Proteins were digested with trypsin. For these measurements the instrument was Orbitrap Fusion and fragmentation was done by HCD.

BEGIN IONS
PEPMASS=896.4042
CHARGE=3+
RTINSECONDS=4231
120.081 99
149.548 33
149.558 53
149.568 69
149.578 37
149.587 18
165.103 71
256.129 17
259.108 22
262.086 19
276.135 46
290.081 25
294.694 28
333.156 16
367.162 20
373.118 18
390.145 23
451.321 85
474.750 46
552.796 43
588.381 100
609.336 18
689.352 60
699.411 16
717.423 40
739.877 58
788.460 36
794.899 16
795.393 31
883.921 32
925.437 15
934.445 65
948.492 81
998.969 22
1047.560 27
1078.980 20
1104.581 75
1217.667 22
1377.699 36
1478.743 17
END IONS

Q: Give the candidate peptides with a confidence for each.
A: FQGPTC[+57.0215]ETC[+57.0215]QTC[+57.0215]LGVC[+57.0215]AEHK[+304.2071] (secure)

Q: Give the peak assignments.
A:
- y2+, 588.38
- immonium F, 120.08
- y1+, 451.32
- y5+, 948.49
- y7+, 1104.58
- y13++, 934.45
- y9++, 689.35
- y10++, 739.88
- b2+, 276.14
- y5++, 474.75
- y7++, 552.80
- y3+, 717.42
- y9+, 1377.70
- y4+, 788.46
- y12++, 883.92
- y11-NH3++, 795.39
- y2++, 294.69
- y6+, 1047.56
- int C[+57.0215]E, 290.08
- int TC[+57.0215]Q, 390.15
- b2-NH3+, 259.11
- y8+, 1217.67
- y14++, 998.97
- y15++, 1078.98
- int TC[+57.0215], 262.09
- y8++, 609.34
- int GPT, 256.13
- y10+, 1478.74
- y3-H2O+, 699.41
- b3+, 333.16
- y11-H2O++, 794.90
- y13-H2O++, 925.44

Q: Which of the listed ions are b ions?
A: b2 and b3.